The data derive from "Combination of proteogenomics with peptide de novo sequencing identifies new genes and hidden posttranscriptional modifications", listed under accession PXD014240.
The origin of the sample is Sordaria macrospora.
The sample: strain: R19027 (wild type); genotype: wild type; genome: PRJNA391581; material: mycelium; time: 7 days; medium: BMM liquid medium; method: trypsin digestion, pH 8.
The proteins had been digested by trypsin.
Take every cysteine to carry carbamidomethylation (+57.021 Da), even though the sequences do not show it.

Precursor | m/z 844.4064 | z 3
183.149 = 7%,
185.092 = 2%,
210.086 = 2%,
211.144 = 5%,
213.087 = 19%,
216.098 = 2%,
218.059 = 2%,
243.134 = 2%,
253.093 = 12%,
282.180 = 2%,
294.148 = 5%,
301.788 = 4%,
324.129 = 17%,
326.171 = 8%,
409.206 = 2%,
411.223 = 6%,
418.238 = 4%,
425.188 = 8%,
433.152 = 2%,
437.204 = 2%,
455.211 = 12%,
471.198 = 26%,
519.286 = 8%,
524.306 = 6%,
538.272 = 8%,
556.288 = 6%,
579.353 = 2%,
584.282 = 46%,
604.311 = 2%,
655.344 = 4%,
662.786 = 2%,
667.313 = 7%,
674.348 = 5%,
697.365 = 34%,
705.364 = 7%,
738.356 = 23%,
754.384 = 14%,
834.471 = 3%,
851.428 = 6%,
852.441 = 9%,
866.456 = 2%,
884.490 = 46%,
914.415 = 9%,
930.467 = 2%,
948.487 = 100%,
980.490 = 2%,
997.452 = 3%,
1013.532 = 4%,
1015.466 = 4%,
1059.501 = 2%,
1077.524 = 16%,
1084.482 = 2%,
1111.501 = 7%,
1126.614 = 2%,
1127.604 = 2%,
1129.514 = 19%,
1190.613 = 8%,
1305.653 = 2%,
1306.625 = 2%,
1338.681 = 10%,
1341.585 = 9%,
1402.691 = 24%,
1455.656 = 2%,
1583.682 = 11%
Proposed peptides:
1) DHAFIIGCTNPDLEPLAELMM(ox)K | 95%
Molecular formula: C110H175N27O35S3
Precursor error: +2.7 ppm
Cleavages seen: 18 of 21
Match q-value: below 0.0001
From protein: Isocitrate lyase (SMACR_04370, A0A8S8ZJP5)
Order not shown by the fragments: D1-H2, P11-D12, M21-K22
Assignments: 183.149: PL-CO internal | 185.092: PD-CO internal | 211.144: PL internal | 213.087: PD internal | 216.098: TN internal | 218.059: GC internal | 243.134: LE internal | 253.093: b2 | 282.180: PLA internal | 294.148: y2 | 324.129: b3 | 326.171: PDL internal | 411.223: EPLA internal | 425.188: y3 | 433.152: GCTN internal | 455.211: PDLE internal | 471.198: b4 | 524.306: PLAEL internal | 538.272: y4 | 556.288: a5 | 584.282: b5 | 655.344: PLAELM internal | 662.786: b12-NH3++ | 667.313: y5 | 674.348: y6-CH4SO | 697.365: b6 | 738.356: y6 | 754.384: b7 | 851.428: y7 | 884.490: y8-CH4SO | 914.415: b8 | 930.467: y8-H2O | 948.487: y8 | 1013.532: y9-CH4SO | 1015.466: b9 | 1077.524: y9 | 1111.501: b10-H2O | 1126.614: y10-CH4SO | 1129.514: b10 | 1190.613: y10 | 1341.585: b12 | 1402.691: y12